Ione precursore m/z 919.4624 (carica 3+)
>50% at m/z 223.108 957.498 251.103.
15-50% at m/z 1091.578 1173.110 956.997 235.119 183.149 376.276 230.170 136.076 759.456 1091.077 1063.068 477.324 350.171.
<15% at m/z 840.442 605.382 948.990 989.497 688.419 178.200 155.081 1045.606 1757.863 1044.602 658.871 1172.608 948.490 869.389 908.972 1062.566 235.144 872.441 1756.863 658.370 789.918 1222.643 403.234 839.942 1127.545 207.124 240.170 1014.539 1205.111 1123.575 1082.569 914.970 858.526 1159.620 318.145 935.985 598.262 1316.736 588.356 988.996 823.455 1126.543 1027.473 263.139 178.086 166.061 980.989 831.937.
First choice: SYVYGPIPHTFDRDWVAM[+15.9949]QTK[+229.1629] [90%]
Molecular formula: C124[13C]4H187N30[15N]O35S
Theoretical neutral mass: 2755.3631 Da
Precursor mass error: +0.8 ppm
Intensity explained: 48%
Cleavages seen: 7 of 20
Source protein: Cytochrome c oxidase subunit 4 isoform 1, mitochondrial (Cox4i1, P19783)
Position in protein: 123-143
Species: Mus musculus
Precursor neutral mass: 2755.365 Da
Order taken from the database: S1-Y2, Y4-I7, P8-V16, A17-M18
Interpreted peaks:
y1	376.276
y2	477.324
y3	605.382
y5	823.455
y14++	988.996
b2	251.103
b3	350.171
y3-NH3	588.356
y4-CH4SO	688.419
y5-CH4SO	759.456
y6-CH4SO	858.526
y7-CH4SO	1044.602
y7-NH3	1091.578
y14-CH4SO++	956.997
a2	223.108
internal YGP	318.145
internal PHTFD	598.262
immonium Y	136.076
intact tag	230.170
y7-CH4SO iso1	1045.606

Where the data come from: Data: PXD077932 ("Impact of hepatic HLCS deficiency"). Species sampled: Mus musculus. The digesting enzyme was trypsin. Peptides were fragmented with HCD and the spectra were recorded on Orbitrap Fusion Lumos.